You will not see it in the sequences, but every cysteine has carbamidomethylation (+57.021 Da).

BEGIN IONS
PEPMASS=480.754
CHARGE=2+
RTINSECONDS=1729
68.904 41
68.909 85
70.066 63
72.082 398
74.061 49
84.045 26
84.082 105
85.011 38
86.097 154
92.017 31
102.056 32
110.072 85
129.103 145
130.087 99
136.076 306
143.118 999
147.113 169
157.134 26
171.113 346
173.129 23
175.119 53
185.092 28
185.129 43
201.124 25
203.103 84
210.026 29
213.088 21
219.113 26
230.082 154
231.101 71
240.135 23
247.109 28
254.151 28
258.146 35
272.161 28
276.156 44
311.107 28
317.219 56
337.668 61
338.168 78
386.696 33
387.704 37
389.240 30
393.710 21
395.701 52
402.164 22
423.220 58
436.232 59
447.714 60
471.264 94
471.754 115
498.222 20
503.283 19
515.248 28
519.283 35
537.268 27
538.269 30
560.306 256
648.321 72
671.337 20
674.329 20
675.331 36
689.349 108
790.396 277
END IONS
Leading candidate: AVTEGNLQ(+0.98)K
How sure: 0.99
Elemental formula: C40H69N11O16
Calculated monoisotopic mass: 959.4924 Da
Explained intensity: 65%
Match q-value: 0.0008
Taxon: Mus musculus
Stretches of unproven order: A1-V2
Peak identities:
72.082 V immonium
74.061 T immonium
84.045 E-H2O immonium
84.082 K-NH3 immonium
86.097 L/I immonium
102.056 E immonium
129.103 y1-H2O
130.087 y1-NH3
143.118 a2
147.113 y1
171.113 b2
173.129 internal-VT-CO
201.124 internal-VT
254.151 b3-H2O
258.146 y2-H2O
272.161 b3
276.156 y2
386.696 y7-H2O++
389.240 y3
395.701 y7++
402.164 internal-TEGN
436.232 y8-H2O++
471.754 parent-H2O++
503.283 y4
560.306 y5
671.337 y6-H2O
689.349 y6
790.396 y7

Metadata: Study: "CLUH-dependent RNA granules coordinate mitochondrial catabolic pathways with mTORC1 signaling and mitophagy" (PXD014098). The origin of the sample is Mus musculus. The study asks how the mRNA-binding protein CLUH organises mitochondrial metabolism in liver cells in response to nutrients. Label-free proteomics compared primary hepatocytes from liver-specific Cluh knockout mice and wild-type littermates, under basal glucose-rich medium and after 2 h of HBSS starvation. Proteins were subjected to digestion with trypsin. Instrument and fragmentation method: Q Exactive, HCD.